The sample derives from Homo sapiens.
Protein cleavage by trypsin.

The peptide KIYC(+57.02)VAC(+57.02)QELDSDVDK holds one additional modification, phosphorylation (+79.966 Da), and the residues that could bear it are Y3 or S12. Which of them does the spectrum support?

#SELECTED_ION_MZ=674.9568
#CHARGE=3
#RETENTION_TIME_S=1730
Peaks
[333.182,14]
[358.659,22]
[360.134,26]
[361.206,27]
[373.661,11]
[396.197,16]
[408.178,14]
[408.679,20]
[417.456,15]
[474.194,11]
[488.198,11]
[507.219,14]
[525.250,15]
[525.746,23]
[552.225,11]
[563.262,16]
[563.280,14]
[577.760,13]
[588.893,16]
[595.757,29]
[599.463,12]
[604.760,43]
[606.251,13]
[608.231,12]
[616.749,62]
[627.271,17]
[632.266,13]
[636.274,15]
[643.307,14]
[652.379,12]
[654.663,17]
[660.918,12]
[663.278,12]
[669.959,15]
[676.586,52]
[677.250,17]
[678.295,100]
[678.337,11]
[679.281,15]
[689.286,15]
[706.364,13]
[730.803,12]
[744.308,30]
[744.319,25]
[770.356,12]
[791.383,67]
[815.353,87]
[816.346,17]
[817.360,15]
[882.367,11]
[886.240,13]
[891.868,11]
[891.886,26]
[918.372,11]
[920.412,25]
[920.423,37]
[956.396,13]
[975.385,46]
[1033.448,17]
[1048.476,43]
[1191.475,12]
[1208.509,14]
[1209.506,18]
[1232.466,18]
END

Putting the modification on Y3 matches y6 at 678.295, y7 at 791.383 and b6 at 815.353; putting it on S12 does not. So it is Y3: KIY(+79.97)C(+57.02)VAC(+57.02)QELDSDVDK.

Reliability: 0.99
Fragment ions: [(678.295, "y6"), (815.353, "b6"), (791.383, "y7"), (616.749, "b9(2+)"), (975.385, "b7"), (1048.476, "y9"), (604.760, "y10(2+)"), (920.423, "y8"), (595.757, "y10-H2O(2+)"), (361.206, "y3"), (360.134, "int(AC(+57.02)Q)"), (744.319, "b5"), (1232.466, "b9"), (1209.506, "y10 isotope"), (396.197, "y7(2+)"), (563.262, "y5"), (408.178, "b6(2+)"), (1208.509, "y10"), (1191.475, "y10-NH3"), (608.231, "b9-NH3(2+)"), (730.803, "b11(2+)"), (488.198, "b7(2+)"), (552.225, "b8(2+)")]